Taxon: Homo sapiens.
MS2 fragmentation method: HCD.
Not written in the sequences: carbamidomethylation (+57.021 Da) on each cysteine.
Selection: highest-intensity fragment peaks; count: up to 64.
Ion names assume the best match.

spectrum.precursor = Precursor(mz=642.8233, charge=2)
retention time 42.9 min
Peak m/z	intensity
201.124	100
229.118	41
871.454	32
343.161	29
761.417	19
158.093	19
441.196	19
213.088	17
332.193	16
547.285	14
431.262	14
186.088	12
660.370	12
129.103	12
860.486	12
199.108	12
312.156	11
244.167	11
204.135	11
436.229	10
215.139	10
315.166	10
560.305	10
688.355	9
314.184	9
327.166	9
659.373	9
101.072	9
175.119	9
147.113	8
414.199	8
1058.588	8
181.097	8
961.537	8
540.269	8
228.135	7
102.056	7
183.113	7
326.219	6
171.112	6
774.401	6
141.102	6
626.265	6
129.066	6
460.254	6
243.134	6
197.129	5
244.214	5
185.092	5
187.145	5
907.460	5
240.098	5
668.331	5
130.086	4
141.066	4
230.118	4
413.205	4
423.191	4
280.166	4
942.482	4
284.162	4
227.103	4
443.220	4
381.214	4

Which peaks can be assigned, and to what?
immonium Q = 101.072 | immonium E = 102.056 | y(1)-H2O = 129.103 | y(1)-NH3 = 130.086 | y(1) = 147.113 | internal NA-CO = 158.093 | internal PD-CO = 185.092 | internal NA = 186.088 | a(2) = 201.124 | y(2) = 204.135 | internal PD = 213.088 | internal IN = 228.135 | b(2) = 229.118 | internal PDV = 312.156 | y(3)-H2O = 314.184 | a(3) = 315.166 | y(3) = 332.193 | b(3) = 343.161 | b(4) = 414.199 | y(4) = 431.262 | y(8)^2 = 436.229 | internal PDVE = 441.196 | internal PDVEV = 540.269 | y(5) = 560.305 | y(6) = 659.373 | y(7) = 774.401 | y(8) = 871.454 | y(9) = 942.482

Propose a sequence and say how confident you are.
DINAPDVEVQGK
P(correct): 99%

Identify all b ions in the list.
b2, b3 and b4.

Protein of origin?
Neuroblast differentiation-associated protein AHNAK (AHNAK, Q09666), residues 3386 to 3397.

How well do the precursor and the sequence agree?
Referenced to the computed m/z of 642.8251, the error is -2.9 ppm.

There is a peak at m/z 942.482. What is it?
The ion y(9) gives the peak at m/z 942.482; it corresponds to the last 9 residues (APDVEVQGK), charge 1+.